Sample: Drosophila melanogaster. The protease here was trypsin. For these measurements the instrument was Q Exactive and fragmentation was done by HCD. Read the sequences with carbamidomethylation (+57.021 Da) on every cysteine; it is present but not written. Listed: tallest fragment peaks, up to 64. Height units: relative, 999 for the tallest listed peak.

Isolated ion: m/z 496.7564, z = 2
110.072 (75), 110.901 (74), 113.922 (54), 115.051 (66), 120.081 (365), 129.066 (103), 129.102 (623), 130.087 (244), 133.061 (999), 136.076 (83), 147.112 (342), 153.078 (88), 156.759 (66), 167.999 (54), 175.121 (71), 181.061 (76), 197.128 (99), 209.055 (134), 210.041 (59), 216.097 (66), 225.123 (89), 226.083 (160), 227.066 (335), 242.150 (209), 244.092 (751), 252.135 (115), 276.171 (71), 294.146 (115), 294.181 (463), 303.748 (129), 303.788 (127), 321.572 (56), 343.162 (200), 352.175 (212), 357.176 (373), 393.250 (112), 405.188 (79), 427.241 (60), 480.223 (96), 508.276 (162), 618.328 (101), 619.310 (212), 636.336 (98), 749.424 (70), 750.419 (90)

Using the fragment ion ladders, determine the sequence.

Since the precursor at m/z 496.7564 has charge 2+, its neutral mass is 991.498 Da.

We read the y series from the C-terminus, starting from water plus a proton (19.018):
y1 147.112: +128.094 = K
y2 294.181: +147.069 = F
y3 393.250: +99.069 = V
y4 508.276: +115.026 = D
y5 636.336: +128.060 = Q
y6 749.424: +113.088 = L/I
Gap between the last y ion and the whole peptide (MH+): 243.08 = a gap that fits D + Q, or E + N, or G + W (order open)

The b ladder begins at 1.007 (a proton) and is read from the N-terminus:
b2 244.092: +243.085 = a gap that fits D + Q, or E + N, or G + W (order open)
b3 357.176: +113.084 = L/I

These steps get as far as <243.085>LQDVFK, leaving the gaps open. Read L as L or I.

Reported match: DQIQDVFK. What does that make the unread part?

DQ accounts for the 243.085 gap (calc. 243.086).
Peptide mass: 991.497 Da (calculated).

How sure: firm
Interpreted peaks: {"y1": 147.11, "y2": 294.18, "y3": 393.25, "y4": 508.28, "y5": 636.34, "y6": 749.42, "b2": 244.09, "b3": 357.18, "y1-H2O": 129.10, "y1-NH3": 130.09, "y2-H2O": 276.17, "y5-H2O": 618.33, "y5-NH3": 619.31, "b2-H2O": 226.08, "b2-NH3": 227.07, "a2": 216.10, "internal QI": 242.15, "internal QDV": 343.16, "immonium F": 120.08}